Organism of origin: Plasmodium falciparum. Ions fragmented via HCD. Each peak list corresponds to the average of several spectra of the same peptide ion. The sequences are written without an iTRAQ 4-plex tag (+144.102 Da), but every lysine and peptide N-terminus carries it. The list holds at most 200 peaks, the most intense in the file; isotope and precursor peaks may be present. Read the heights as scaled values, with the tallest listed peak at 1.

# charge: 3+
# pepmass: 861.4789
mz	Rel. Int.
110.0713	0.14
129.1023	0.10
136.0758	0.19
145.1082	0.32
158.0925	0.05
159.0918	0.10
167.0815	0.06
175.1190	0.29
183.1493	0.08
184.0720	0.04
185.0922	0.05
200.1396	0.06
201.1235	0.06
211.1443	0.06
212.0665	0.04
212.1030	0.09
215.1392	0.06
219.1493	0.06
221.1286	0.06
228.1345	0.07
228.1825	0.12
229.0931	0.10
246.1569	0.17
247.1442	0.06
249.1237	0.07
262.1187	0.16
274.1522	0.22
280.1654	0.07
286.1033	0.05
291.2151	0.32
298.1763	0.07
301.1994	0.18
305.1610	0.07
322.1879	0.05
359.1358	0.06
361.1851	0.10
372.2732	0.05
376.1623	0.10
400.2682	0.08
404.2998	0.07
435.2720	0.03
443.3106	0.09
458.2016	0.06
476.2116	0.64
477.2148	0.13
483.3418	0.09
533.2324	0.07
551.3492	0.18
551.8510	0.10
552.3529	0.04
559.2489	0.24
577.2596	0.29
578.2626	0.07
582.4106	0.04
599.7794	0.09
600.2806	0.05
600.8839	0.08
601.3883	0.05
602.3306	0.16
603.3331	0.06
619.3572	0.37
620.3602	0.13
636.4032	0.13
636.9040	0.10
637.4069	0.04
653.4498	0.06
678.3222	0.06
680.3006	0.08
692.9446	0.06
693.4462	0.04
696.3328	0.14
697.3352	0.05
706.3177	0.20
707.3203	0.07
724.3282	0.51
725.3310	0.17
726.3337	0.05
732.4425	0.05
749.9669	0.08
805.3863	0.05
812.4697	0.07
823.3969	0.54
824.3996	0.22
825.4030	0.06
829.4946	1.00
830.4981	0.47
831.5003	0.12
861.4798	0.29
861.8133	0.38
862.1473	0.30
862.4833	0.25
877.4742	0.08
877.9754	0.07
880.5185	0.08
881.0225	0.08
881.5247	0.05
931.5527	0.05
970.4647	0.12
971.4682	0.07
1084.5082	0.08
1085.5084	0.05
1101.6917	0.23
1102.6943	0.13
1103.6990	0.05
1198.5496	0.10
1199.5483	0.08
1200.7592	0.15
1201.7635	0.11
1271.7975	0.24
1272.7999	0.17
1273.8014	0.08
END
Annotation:
175.1190 y1 +R
322.1879 y2 +F
435.2720 y3 +L
619.3572 y5 +PS
732.4425 y6 +I
829.4946 y7 +P
1101.6917 y8 +K
551.3492 y8²⁺
1200.7592 y9 +V
600.8839 y9²⁺
1271.7975 y10 +A
636.4032 y10²⁺
692.9446 y11²⁺ +I
749.9669 y12²⁺ +N
880.5185 y14²⁺ +FN
274.1522 b1 +E
361.1851 b2 +S
476.2116 b3 +D
577.2596 b4 +T
724.3282 b5 +F
823.3969 b6 +V
970.4647 b7 +F
1084.5082 b8 +N
1198.5496 b9 +N
877.4742 b13²⁺
158.0925 y1-NH3
305.1610 y2-NH3
602.3306 y5-NH3
812.4697 y7-NH3
458.2016 b3-H2O
559.2489 b4-H2O
706.3177 b5-H2O
805.3863 b6-H2O
246.1569 a1
696.3328 a5
861.4798 prec³⁺
167.0815 int(PS-H2O)
183.1493 int(PI-CO)
185.0922 int(PS)
200.1396 int(NI-CO)
201.1235 int(SL)
211.1443 int(PI)
219.1493 int(FV-CO)
221.1286 int(TF-CO)
228.1345 int(NI)
229.0931 int(NN)
247.1442 int(FV)
249.1237 int(TF)
262.1187 int(FN)
280.1654 int(IPS-H2O)
298.1763 int(IPS)
372.2732 int(VK)
376.1623 int(FNN)
443.3106 int(AVK)
483.3418 int(KPI)
582.4106 int(VKPI)
145.1082 intact tag
477.2148 b3 isotope
551.8510 y8²⁺ isotope
552.3529 y8²⁺ 2nd isotope
578.2626 b4 isotope
601.3883 y9²⁺ isotope
603.3331 y5-NH3 isotope
620.3602 y5 isotope
636.9040 y10²⁺ isotope
637.4069 y10²⁺ 2nd isotope
693.4462 y11²⁺ isotope
697.3352 a5 isotope
707.3203 b5-H2O isotope
725.3310 b5 isotope
726.3337 b5 2nd isotope
824.3996 b6 isotope
825.4030 b6 2nd isotope
830.4981 y7 isotope
831.5003 y7 2nd isotope
861.8133 prec³⁺ isotope
862.1473 prec³⁺ 2nd isotope
862.4833 prec³⁺ 3rd isotope
877.9754 b13²⁺ isotope
881.0225 y14²⁺ isotope
881.5247 y14²⁺ 2nd isotope
971.4682 b7 isotope
1085.5084 b8 isotope
1102.6943 y8 isotope
1103.6990 y8 2nd isotope
1199.5483 b9 isotope
1201.7635 y9 isotope
1272.7999 y10 isotope
1273.8014 y10 2nd isotope
Best candidate: ESDTFVFNNIAVKPIPSLFR
Probability correct: 0.99
Competing matches: none
Modifications: only the fixed ones
Molecular formula: C115[13C]6H188N28[15N]2O32
Calculated mass: 2581.4148 Da
From protein: Aminopeptidase N (M1AAP, O96935)
Residues: 715-734
Residues the ladder does not order: P16-S17